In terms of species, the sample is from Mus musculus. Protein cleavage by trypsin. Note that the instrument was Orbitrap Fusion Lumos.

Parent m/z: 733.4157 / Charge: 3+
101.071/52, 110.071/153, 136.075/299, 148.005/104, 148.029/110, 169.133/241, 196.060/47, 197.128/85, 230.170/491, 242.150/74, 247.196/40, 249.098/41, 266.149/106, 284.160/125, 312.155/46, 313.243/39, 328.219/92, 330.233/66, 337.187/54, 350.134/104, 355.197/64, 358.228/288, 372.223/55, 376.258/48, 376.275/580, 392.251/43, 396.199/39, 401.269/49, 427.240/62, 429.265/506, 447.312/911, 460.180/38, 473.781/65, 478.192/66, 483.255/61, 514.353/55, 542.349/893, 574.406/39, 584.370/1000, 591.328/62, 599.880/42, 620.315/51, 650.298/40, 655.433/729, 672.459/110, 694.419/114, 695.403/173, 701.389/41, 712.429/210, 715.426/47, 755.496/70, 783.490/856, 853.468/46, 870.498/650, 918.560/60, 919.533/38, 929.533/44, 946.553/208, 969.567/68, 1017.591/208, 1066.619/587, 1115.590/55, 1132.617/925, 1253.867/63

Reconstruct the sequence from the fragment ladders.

The 3+ precursor at m/z 733.4157 corresponds to a neutral mass of 2197.225 Da.

The y ladder begins at 19.018 (water plus a proton) and is read from the C-terminus:
y1 376.275: +357.257 = K(+229.16)
y2 447.312: +71.037 = A
y3 584.370: +137.058 = H
y4 712.429: +128.059 = Q
y6 870.498: +158.069 = tentatively A + S, or G + T, order unknown
y7 969.567: +99.069 = V
y8 1066.619: +97.052 = P
From the final y ion to the whole peptide (MH+): 1131.61 = an unassigned stretch

In the b series, reading runs from the N-terminus and begins at a proton (1.007):
b1 358.228: +357.221 = Q with the terminal +229.16
b2 429.265: +71.037 = A
b3 542.349: +113.084 = L/I
b4 655.433: +113.084 = L/I
b5 783.490: +128.057 = Q
b6 946.553: +163.063 = Y
b7 1017.591: +71.038 = A
b8 1132.617: +115.026 = D

What the steps support is [TMT6plex]-QALLQYADPV<158.069>QHAK[TMT6plex]; they leave the rest open. Each L may be isoleucine.

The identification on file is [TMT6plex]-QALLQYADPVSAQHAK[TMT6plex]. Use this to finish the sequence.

Gap 158.069 -> SA (158.069)
The peptide's calculated mass is 2197.226 Da.

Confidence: almost certain, 99%
Peaks accounted for:
376.275,y1
447.312,y2
584.370,y3
712.429,y4
870.498,y6
969.567,y7
1066.619,y8
591.328,y9²⁺
358.228,b1
429.265,b2
542.349,b3
655.433,b4
783.490,b5
946.553,b6
1017.591,b7
1132.617,b8
694.419,y4-H2O
695.403,y4-NH3
853.468,y6-NH3
427.240,y6-NH3²⁺
929.533,b6-NH3
1115.590,b8-NH3
330.233,a1
401.269,a2
514.353,a3
755.496,a5
918.560,a6
169.133,internal PV-CO
197.128,internal PV
242.150,internal LQ
266.149,internal PVS-H2O
284.160,internal PVS
312.155,internal DPV
350.134,internal YAD
355.197,internal PVSA
478.192,internal QYAD
483.255,internal PVSAQ
620.315,internal PVSAQH
101.071,immonium Q
110.071,immonium H
136.075,immonium Y
230.170,cleaved tag